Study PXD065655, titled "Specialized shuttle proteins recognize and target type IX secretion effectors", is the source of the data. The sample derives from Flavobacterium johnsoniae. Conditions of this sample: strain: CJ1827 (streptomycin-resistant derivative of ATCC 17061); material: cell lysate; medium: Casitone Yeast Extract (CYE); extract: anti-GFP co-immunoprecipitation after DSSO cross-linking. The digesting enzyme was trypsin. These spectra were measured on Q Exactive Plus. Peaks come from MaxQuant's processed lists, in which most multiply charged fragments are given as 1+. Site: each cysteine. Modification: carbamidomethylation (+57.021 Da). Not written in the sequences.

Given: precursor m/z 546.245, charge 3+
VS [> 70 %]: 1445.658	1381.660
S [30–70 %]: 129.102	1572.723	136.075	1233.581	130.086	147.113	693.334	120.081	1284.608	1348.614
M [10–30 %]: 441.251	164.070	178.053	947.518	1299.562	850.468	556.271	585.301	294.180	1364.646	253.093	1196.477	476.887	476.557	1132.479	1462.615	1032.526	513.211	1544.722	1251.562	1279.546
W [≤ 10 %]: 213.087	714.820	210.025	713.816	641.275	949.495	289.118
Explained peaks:
y1 147.113
y2 294.180
y3 441.251
y4 556.271
y5 693.334
y7 949.495
y9 1233.581
y10 1348.614
y11 1445.658
b2 289.118
b9 1196.477
y1-H2O 129.102
y1-NH3 130.086
y8-CH4SO 1032.526
y10-CH4SO 1284.608
y11-CH4SO 1381.660
y11-NH3^2+ 714.820
b9-CH4SO 1132.479
b10-CH4SO 1279.546
a1 164.070
PD internal 213.087
DH internal 253.093
imm(F) 120.081
imm(Y) 136.075
Putative peptide: (+27.99)-YPDHM(+15.99)KQHDFFK
ID confidence: leaning, 75%
Observed mass: 1635.713 Da